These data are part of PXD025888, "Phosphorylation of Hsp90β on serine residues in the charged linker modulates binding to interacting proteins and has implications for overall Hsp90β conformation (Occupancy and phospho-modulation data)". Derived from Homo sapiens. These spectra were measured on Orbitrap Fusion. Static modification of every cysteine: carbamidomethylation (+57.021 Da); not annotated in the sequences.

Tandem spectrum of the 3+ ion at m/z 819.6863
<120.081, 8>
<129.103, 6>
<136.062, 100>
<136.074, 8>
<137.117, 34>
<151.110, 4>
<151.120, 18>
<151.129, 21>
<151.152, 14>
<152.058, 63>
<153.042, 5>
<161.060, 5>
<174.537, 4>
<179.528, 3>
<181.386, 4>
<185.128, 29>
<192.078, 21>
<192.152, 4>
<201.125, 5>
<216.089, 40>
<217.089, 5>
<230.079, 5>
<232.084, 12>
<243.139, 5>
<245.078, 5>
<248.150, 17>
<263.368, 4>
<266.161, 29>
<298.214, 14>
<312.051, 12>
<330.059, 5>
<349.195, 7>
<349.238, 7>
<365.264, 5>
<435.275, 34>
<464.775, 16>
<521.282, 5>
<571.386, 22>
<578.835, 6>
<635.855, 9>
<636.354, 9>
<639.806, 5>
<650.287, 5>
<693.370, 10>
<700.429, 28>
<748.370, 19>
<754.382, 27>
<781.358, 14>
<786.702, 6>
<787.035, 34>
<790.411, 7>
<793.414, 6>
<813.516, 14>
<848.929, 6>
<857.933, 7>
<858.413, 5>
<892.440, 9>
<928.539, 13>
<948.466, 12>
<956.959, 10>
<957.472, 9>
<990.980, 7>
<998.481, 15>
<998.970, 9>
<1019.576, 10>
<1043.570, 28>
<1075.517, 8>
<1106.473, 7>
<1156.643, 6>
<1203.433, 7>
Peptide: K[Label:13C(6)15N(2)]ET[Phospho]ES[Phospho]EAEDNLDDLEK[Label:13C(6)15N(2)]HLR[Label:13C(6)15N(4)]
Match confidence: very strong
Alternative assignments: none found
Modified residues: a heavy SILAC label on K1, phosphorylation on T3, phosphorylation on S5, a heavy SILAC label on K16 and a heavy SILAC label on R19
Molecular formula: C75[13C]18H153N19[15N]8O45P2
Theoretical neutral mass: 2456.0356 Da
Protein: Serine/arginine repetitive matrix protein 1 (SRRM1, Q8IYB3)
Residues: 870-888
Taxon: Homo sapiens
Precursor neutral mass: 2456.037 Da
Order not shown by the fragments: K1-E2, T3-S5, A7-E8
What each peak is: y3 435.275, precursor-98^3 787.035, b2 266.161, y1 185.128, y8 1043.570, y5 700.429, y4 571.386, b2-18 248.150, y7^2 464.775, y6 813.516, y2 298.214, y7 928.539, y11^2 693.370, y16-98^2 956.959, y10^2+i 636.354, y10^2 635.855, y15-98^2 892.440, y16-98^2+i 957.472, b3-98 349.195, y14^2 857.933, b10-98 1203.433, y13^2 793.414, y14-18^2 848.929, y9^2 578.835